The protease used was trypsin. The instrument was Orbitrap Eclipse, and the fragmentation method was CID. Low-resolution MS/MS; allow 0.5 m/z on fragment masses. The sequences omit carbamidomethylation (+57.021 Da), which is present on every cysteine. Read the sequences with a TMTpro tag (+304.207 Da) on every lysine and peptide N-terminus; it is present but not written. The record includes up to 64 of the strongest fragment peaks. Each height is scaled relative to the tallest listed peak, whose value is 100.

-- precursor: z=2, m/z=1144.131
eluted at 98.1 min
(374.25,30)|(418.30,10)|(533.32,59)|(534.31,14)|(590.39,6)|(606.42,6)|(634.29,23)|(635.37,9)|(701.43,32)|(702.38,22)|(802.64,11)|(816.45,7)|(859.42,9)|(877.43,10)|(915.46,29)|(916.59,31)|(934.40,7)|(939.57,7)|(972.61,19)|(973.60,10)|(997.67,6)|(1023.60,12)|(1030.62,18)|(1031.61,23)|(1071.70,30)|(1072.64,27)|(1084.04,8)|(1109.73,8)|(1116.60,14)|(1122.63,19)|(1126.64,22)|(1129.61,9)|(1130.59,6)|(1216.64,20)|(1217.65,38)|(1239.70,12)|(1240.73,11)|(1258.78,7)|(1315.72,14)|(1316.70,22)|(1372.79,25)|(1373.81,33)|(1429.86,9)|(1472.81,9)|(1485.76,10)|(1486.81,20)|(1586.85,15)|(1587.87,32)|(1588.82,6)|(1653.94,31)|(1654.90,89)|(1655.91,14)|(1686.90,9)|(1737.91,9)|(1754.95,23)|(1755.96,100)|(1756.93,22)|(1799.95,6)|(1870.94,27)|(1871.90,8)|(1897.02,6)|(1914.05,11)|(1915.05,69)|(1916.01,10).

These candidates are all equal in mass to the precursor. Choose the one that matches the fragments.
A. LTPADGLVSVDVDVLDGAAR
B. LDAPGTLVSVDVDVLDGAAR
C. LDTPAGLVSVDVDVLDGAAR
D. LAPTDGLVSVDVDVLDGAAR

LDTPAGLVSVDVDVLDGAAR (C). Matched b and y fragment ions: 17 for A, 17 for B, 21 for C and 17 for D.

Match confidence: confident
Labelled peaks: [(374.25, "y4"), (701.43, "y7"), (816.45, "y8"), (915.46, "y9"), (1030.62, "y10"), (1129.61, "y11"), (1216.64, "y12"), (1315.72, "y13"), (1485.76, "y15"), (1653.94, "y17"), (1754.95, "y18"), (418.30, "b1"), (533.32, "b2"), (634.29, "b3"), (802.64, "b5"), (859.42, "b6"), (972.61, "b7"), (1071.70, "b8"), (1372.79, "b11"), (1586.85, "b13"), (1914.05, "b16"), (1737.91, "y18-NH3"), (1239.70, "b10-H2O"), (1897.02, "b16-NH3"), (606.42, "a3"), (534.31, "b2 isotope"), (635.37, "b3 isotope"), (973.60, "b7 isotope"), (1130.59, "y11 isotope"), (1240.73, "b10-H2O isotope")]